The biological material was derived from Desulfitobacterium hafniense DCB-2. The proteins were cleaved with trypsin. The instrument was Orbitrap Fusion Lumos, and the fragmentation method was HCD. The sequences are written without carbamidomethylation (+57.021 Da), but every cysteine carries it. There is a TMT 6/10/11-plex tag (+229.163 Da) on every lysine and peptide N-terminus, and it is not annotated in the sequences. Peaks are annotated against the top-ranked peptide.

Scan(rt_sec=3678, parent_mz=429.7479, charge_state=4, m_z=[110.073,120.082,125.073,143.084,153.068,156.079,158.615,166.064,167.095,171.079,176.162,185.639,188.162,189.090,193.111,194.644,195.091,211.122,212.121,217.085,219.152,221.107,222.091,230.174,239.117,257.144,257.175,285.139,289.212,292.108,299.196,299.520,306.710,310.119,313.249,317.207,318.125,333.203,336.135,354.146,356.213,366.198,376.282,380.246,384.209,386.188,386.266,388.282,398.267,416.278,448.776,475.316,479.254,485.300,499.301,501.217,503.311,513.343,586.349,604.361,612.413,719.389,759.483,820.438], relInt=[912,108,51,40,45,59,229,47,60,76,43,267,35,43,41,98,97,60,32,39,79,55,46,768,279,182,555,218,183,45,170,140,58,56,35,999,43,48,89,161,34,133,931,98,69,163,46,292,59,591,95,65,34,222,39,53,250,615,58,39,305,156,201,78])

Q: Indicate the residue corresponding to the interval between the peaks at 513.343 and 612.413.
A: The two peaks differ by 99.070; this matches valine (V), residue mass 99.068.

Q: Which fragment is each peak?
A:
ion	m/z
y1	376.28
y2	513.34
y2++	257.18
y3	612.41
y3++	306.71
y4	759.48
y4++	380.25
y5++	448.78
y5+++	299.52
y6++	499.30
y6+++	333.20
b1	317.21
b2	416.28
b3	503.31
b4	604.36
b5	719.39
b6	820.44
b7++	479.25
b2-H2O	398.27
b3-H2O	485.30
b4-H2O	586.35
a1	289.21
a2	388.28
a3	475.32
ST-H2O internal	171.08
ST internal	189.09
TH-CO internal	211.12
TD internal	217.09
TH-H2O internal	221.11
TH internal	239.12
HF-CO internal	257.14
HF internal	285.14
DTH-H2O internal	336.14
DTH internal	354.15
HFV internal	384.21
THF internal	386.19
DTHF internal	501.22
immonium H	110.07
immonium F	120.08
cleaved tag	230.17

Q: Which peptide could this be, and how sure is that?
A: SVSTDTHFVHK
Reliability: 99%